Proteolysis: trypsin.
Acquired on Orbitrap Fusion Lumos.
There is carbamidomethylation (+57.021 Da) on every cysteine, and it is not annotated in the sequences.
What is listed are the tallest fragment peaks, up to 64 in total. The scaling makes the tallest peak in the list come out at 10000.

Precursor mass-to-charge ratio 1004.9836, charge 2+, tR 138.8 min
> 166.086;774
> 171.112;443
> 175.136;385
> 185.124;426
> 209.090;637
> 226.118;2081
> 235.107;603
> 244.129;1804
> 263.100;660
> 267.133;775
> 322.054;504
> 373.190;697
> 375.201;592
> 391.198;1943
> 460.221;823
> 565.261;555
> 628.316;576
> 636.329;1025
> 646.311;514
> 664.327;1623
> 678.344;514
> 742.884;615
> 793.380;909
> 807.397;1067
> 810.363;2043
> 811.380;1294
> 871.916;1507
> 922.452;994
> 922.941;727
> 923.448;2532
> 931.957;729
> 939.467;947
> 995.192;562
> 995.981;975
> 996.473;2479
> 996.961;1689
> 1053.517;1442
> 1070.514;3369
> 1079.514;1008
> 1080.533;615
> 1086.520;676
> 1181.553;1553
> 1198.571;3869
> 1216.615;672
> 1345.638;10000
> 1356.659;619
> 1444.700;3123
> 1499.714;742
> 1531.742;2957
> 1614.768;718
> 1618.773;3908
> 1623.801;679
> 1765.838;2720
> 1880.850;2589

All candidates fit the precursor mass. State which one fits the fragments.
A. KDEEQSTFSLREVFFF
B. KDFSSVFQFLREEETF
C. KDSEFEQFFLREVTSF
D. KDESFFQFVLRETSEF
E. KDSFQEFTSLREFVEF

Which one? B, KDFSSVFQFLREEETF.

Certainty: almost certain
Ions assigned: 166.086 [y1 +F] | 267.133 [y2 +T] | 810.363 [y6] | 923.448 [y7 +L] | 1070.514 [y8 +F] | 1198.571 [y9 +Q] | 1345.638 [y10 +F] | 1444.700 [y11 +V] | 1531.742 [y12 +S] | 1618.773 [y13 +S] | 1765.838 [y14 +F] | 1880.850 [y15 +D] | 244.129 [b2 +KD] | 391.198 [b3 +F] | 565.261 [b5 +SS] | 664.327 [b6 +V] | 939.467 [b8 +FQ] | 1086.520 [b9 +F] | 742.884 [b12++ +LRE] | 807.397 [b13++ +E] | 871.916 [b14++ +E] | 922.452 [b15++ +T] | 1181.553 [y9-NH3] | 226.118 [b2-H2O] | 373.190 [b3-H2O] | 460.221 [b4-H2O] | 646.311 [b6-H2O] | 793.380 [b7-H2O] | 995.981 [parent-H2O++] | 996.473 [parent-NH3++] | 235.107 [int. FS] | 263.100 [int. DF] | 375.201 [int. VFQ]